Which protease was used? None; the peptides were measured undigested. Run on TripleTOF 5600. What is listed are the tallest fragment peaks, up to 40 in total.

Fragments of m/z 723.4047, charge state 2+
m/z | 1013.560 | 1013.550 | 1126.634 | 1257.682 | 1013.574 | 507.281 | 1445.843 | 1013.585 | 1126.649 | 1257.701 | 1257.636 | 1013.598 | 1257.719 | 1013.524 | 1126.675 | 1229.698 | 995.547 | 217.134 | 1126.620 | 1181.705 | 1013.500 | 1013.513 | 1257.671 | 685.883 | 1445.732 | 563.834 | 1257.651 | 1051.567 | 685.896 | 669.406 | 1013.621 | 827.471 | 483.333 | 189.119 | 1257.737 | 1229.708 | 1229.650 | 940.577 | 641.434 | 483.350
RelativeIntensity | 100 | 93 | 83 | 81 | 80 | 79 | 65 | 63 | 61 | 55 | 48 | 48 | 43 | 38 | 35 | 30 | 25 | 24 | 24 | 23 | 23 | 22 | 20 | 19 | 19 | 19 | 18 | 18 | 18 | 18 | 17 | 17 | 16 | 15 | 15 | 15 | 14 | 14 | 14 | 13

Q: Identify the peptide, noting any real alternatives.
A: RKVVWGTADIMIG (99%)

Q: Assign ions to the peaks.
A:
| m/z | ion |
|---|---|
| 189.119 | y2 |
| 483.333 | b4 |
| 669.406 | b5 |
| 827.471 | b7 |
| 1013.550 | b9 |
| 507.281 | b9 2+ |
| 1126.634 | b10 |
| 563.834 | b10 2+ |
| 1257.682 | b11 |
| 685.883 | b12 2+ |
| 995.547 | b9-H2O |

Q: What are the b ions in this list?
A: b4, b5, b7, b9, b10, b11 and b12.

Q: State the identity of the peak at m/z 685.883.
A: m/z: 685.883 | Ion: b12 2+ | Description: the first 12 residues (RKVVWGTADIMI), charge 2+

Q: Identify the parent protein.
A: Matrilysin (MMP7, P09237), residues 145 to 157.